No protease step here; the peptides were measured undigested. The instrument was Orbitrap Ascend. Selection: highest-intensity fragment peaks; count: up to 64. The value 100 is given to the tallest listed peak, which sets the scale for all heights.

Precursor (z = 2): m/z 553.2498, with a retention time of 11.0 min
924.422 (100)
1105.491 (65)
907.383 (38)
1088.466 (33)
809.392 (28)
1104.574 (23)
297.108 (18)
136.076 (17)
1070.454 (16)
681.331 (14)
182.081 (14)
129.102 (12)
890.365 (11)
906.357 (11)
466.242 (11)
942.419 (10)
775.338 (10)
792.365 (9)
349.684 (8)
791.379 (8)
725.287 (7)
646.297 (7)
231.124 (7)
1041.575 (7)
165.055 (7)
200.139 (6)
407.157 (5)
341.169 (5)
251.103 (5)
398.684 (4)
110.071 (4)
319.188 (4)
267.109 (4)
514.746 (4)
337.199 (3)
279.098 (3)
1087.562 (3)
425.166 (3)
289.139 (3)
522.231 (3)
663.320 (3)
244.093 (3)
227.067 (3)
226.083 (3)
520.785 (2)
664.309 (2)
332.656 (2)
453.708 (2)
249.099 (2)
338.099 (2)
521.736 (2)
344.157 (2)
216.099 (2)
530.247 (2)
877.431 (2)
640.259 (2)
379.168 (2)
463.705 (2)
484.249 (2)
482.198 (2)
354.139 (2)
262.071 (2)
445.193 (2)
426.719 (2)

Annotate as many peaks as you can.
182.081 -> y1 | 297.108 -> y2 | 425.166 -> y3 | 640.259 -> y5 | 906.357 -> y7 | 200.139 -> b2 | 337.199 -> b3 | 466.242 -> b4 | 681.331 -> b6 | 341.169 -> b6(2+) | 809.392 -> b7 | 924.422 -> b8 | 279.098 -> y2-18 | 407.157 -> y3-18 | 319.188 -> b3-18 | 663.320 -> b6-18 | 664.309 -> b6-17 | 332.656 -> b6-17(2+) | 791.379 -> b7-18 | 792.365 -> b7-17 | 907.383 -> b8-17 | 453.708 -> b8-18(2+) | 1105.491 -> prec | 216.099 -> internal SQ | 244.093 -> internal QD | 249.099 -> internal HE-18 | 267.109 -> internal HE | 344.157 -> internal SQQ | 354.139 -> internal HES | 482.198 -> internal HESQ | 110.071 -> immonium H | 136.076 -> immonium Y

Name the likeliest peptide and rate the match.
{"AKHESQQDY": "99%"}

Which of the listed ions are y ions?
y1, y2, y3, y5 and y7.

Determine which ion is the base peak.
That's b8 at m/z 924.422, in other words the first 8 residues (AKHESQQD), charge 1+.

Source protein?
Src substrate cortactin (CTTN, Q14247), residues 294 to 302.